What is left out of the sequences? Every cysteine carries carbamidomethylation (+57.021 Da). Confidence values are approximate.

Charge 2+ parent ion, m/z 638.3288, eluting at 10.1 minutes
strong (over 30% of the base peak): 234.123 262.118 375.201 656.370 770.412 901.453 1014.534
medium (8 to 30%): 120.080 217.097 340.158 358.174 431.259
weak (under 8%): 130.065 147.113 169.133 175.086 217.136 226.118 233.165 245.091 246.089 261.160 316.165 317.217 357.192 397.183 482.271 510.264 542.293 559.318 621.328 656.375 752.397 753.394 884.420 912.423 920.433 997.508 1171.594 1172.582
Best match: NFLMNPQNGLK
Posterior probability: 0.99
Alternative assignments: nothing close
Modified residues: none
Monoisotopic mass: 1274.6441 Da
Mass error: -0.9 ppm
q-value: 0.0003
Order taken from the database: N1-F2, G9-L10
Fragment matches:
Imm-F 120.080
y1 147.113
internal-PQ 226.118
internal-FL-CO 233.165
a2 234.123
b2-NH3 245.091
internal-MN 246.089
internal-FL 261.160
b2 262.118
y3 317.217
internal-NPQ 340.158
b3-H2O 357.192
b3-NH3 358.174
b3 375.201
internal-PQNG 397.183
y4 431.259
internal-PQNGL 510.264
y5-NH3 542.293
y5 559.318
y6 656.370
y7 770.412
y8-NH3 884.420
y8 901.453
y9-NH3 997.508
y9 1014.534

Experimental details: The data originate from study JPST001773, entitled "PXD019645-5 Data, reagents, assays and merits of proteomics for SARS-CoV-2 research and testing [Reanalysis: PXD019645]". The protein sample was treated with trypsin for digestion. Mass spectrometer used: Orbitrap Fusion Lumos.